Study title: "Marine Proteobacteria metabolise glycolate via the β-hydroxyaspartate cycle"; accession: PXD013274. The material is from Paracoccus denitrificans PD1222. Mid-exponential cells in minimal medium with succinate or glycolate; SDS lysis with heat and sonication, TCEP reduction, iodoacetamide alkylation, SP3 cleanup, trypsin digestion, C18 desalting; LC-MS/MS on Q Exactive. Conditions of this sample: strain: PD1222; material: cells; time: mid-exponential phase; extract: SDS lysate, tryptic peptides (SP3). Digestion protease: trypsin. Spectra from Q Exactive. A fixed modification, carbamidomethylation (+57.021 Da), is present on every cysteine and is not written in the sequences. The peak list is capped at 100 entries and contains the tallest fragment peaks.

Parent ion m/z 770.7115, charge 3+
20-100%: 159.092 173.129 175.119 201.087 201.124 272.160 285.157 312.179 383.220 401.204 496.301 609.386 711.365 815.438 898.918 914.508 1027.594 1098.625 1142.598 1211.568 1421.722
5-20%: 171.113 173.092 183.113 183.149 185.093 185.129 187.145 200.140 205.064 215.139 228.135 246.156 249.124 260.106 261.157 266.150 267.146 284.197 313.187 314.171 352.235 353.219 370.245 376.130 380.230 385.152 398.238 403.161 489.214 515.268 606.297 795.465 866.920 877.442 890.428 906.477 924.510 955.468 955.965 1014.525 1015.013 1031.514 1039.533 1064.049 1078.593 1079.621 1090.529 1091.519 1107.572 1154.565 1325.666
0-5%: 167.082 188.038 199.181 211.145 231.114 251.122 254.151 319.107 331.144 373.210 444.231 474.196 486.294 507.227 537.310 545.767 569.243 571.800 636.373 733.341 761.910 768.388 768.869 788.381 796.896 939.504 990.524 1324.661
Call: SLAELGM[Oxidation]GNPLGDDEWLLAHR
Confidence: 0.99
Could also be: none in contention
Formula: C100H156N28O33S
Monoisotopic mass: 2309.1110 Da
Error: +0.7 ppm
Matched intensity: 56%
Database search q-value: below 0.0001
From protein: Probable branched-chain-amino-acid aminotransferase (Pden_0798, A1B066)
Organism: Paracoccus denitrificans
Assigned peaks: 175.119 -> y1, 312.179 -> y2, 383.220 -> y3, 496.301 -> y4, 609.386 -> y5, 795.465 -> y6, 398.238 -> y6 2+, 924.510 -> y7, 1039.533 -> y8, 1154.565 -> y9, 606.297 -> y10 2+, 1324.661 -> y11, 1421.722 -> y12, 711.365 -> y12 2+, 768.388 -> y13 2+, 796.896 -> y14 2+, 898.918 -> y16 2+, 955.468 -> y17 2+, 201.124 -> b2, 272.160 -> b3, 401.204 -> b4, 788.381 -> y14-NH3 2+, 183.113 -> b2-H2O, 254.151 -> b3-H2O, 173.129 -> a2, 373.210 -> a4, 171.113 -> internal LG, 173.092 -> internal AE-CO, 183.149 -> internal PL-CO, 185.129 -> internal LA, 201.087 -> internal AE, 205.064 -> internal GM[Oxidation], 211.145 -> internal PL, 314.171 -> internal LAE, 319.107 -> internal M[Oxidation]GN, 376.130 -> internal GM[Oxidation]GN, 159.092 -> immonium W, 955.965 -> y17 2+ 13C, 1325.666 -> y11 13C